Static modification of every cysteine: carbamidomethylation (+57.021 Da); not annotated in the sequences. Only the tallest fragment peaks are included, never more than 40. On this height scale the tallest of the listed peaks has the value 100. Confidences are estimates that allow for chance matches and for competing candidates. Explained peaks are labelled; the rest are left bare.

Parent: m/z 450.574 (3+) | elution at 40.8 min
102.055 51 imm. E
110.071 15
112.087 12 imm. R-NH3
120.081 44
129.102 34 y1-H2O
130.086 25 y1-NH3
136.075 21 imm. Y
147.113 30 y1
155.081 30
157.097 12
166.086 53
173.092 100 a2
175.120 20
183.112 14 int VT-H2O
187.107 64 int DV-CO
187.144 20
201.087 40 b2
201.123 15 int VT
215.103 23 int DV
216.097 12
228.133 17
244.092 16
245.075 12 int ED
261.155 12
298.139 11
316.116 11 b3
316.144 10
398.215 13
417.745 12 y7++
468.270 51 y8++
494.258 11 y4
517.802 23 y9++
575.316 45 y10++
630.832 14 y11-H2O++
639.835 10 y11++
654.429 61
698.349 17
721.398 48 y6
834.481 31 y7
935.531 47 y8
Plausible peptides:
1. AEDVTIARPSYK (confidence 0.99)
Modifications: none; Bonds covered: 8 of 11; Source protein: Endoglucanase (AXG93_4751s1130, A0A176VE45); Residues: 323-334; Taxon: Marchantia polymorpha; Measured neutral mass: 1348.700 Da

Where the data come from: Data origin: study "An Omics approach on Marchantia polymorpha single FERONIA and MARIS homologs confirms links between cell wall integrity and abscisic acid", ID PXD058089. The sample material stems from Marchantia polymorpha. Recorded for this sample: run type: fraction series; material: thallus with rhizoids; pooled conditions: Tak-1, Tak-2, Mpfer-1, Mpmri-1; extract: strong cation exchange fractionation; fraction: SCX fraction 7. Digestion enzyme: trypsin. Data were collected with HCD fragmentation on Q Exactive Plus.